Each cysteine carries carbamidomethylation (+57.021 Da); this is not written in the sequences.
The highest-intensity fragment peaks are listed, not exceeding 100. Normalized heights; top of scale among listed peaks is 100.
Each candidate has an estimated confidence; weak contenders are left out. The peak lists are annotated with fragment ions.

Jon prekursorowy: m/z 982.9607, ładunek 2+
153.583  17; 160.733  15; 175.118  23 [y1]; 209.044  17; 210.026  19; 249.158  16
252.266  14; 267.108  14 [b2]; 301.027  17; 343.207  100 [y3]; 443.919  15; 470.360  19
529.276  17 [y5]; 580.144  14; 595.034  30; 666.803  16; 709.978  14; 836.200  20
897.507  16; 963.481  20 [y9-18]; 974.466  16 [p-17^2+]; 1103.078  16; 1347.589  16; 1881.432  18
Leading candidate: EHGSQQGFISHIDADPAR - 60%

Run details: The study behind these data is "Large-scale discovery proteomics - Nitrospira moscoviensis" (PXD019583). Sampled organism(s): Nitrospira moscoviensis. Digestion: trypsin. Note that the instrument was Q Exactive.